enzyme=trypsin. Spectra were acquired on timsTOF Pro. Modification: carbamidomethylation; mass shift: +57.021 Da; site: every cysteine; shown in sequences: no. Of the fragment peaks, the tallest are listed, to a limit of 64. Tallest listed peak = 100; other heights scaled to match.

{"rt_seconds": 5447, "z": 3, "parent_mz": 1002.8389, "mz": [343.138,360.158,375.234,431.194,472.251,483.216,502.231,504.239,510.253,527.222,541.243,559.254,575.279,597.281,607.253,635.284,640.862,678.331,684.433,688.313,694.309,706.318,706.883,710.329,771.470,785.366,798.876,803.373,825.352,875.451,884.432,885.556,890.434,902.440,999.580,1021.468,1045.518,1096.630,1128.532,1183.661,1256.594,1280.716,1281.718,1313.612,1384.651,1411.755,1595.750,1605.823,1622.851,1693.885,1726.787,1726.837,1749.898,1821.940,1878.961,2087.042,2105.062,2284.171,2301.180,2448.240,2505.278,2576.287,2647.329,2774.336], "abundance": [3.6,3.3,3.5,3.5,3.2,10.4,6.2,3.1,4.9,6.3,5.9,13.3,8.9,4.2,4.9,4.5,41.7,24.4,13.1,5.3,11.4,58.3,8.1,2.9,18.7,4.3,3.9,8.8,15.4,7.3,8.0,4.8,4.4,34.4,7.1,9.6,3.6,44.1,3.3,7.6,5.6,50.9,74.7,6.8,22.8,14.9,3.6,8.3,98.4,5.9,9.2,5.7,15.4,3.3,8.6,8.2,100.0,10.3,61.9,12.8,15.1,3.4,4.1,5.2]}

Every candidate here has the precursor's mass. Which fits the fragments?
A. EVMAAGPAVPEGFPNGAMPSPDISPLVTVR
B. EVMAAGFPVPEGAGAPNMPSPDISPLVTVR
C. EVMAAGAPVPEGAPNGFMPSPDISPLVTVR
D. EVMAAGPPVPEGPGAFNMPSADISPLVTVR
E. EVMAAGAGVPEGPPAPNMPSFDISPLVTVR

The peptide is EVMAAGFPVPEGAGAPNMPSPDISPLVTVR (B). Matched b and y ions per candidate: 20 for A, 32 for B, 19 for C, 12 for D and 12 for E.

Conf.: 98%
Identified fragments:
m/z 360.158: b3+
m/z 375.234: y3+
m/z 431.194: b4+
m/z 483.216: int. PEGAGA
m/z 502.231: b5+
m/z 510.253: int. PSPDI
m/z 527.222: int. PNMPS
m/z 541.243: b6-H2O+
m/z 559.254: b6+
m/z 597.281: int. PSPDIS
m/z 640.862: y12++
m/z 684.433: y6+
m/z 688.313: b7-H2O+
m/z 706.318: b7+
m/z 771.470: y7+
m/z 785.366: b8-H2O+
m/z 803.373: b8+
m/z 884.432: b9-H2O+
m/z 902.440: b9+
m/z 999.580: y9+
m/z 1096.630: y10+
m/z 1128.532: b11+
m/z 1183.661: y11+
m/z 1256.594: b13+
m/z 1280.716: y12+
m/z 1281.718: y12+ isotope
m/z 1313.612: b14+
m/z 1384.651: b15+
m/z 1411.755: y13+
m/z 1595.750: b17+
m/z 1605.823: y15-NH3+
m/z 1622.851: y15+
m/z 1693.885: y16+
m/z 1726.787: b18+
m/z 1821.940: y18+
m/z 1878.961: y19+
m/z 2087.042: y21-H2O+
m/z 2105.062: y21+
m/z 2284.171: y23-NH3+
m/z 2301.180: y23+
m/z 2448.240: y24+
m/z 2505.278: y25+
m/z 2576.287: y26+
m/z 2647.329: y27+